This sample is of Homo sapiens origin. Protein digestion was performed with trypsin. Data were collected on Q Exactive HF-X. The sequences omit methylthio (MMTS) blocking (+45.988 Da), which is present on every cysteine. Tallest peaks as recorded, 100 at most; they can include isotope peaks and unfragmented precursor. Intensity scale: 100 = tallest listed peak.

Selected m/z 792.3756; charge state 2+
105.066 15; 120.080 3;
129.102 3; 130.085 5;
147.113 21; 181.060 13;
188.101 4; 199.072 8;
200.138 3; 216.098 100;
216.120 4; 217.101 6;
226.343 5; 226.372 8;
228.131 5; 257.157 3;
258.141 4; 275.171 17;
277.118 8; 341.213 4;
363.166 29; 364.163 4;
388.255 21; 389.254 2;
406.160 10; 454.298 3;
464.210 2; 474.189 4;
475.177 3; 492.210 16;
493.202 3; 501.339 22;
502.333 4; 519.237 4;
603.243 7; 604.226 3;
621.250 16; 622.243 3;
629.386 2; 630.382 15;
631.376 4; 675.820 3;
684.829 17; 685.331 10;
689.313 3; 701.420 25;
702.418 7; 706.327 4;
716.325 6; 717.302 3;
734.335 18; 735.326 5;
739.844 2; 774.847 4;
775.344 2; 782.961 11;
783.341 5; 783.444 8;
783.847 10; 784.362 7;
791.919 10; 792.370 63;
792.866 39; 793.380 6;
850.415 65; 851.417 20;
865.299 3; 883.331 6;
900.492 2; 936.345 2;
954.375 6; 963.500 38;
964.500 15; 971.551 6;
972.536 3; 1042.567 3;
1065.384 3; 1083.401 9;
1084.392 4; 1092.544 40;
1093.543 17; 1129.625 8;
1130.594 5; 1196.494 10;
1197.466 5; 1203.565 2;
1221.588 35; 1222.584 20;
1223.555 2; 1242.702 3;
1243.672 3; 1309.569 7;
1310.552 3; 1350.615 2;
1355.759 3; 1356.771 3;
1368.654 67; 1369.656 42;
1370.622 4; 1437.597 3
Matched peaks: 147.113: y1 | 275.171: y2 | 388.255: y3 | 501.339: y4 | 630.382: y5 | 701.420: y6 | 850.415: y7 | 963.500: y8 | 1092.544: y9 | 1221.588: y10 | 1368.654: y11 | 684.829: y11 2+ | 216.098: b2 | 363.166: b3 | 492.210: b4 | 621.250: b5 | 734.335: b6 | 883.331: b7 | 954.375: b8 | 1196.494: b10 | 1309.569: b11 | 129.102: y1-H2O | 130.085: y1-NH3 | 1203.565: y10-H2O | 675.820: y11-H2O 2+ | 199.072: b2-NH3 | 475.177: b4-NH3 | 603.243: b5-H2O | 604.226: b5-NH3 | 716.325: b6-H2O | 717.302: b6-NH3 | 188.101: a2 | 464.210: a4 | 792.370: precursor 2+ | 277.118: int(FE) | 406.160: int(FEE) | 120.080: Imm-F | 217.101: b2 13C | 685.331: y11 2+ 13C | 702.418: y6 13C | 792.866: precursor 2+ 13C | 851.417: y7 13C | 964.500: y8 13C | 1093.543: y9 13C | 1222.584: y10 13C | 1369.656: y11 13C
Ranked matches: {"SQFEELCAELLQK": "99%"}
PTMs: only the fixed ones
Elemental formula: C68H110N16O23S2
From protein: Heat shock protein 105 kDa (HSPH1, Q92598)
Residues: 304-316
Protein's organism: Homo sapiens
Observed mass: 1582.737 Da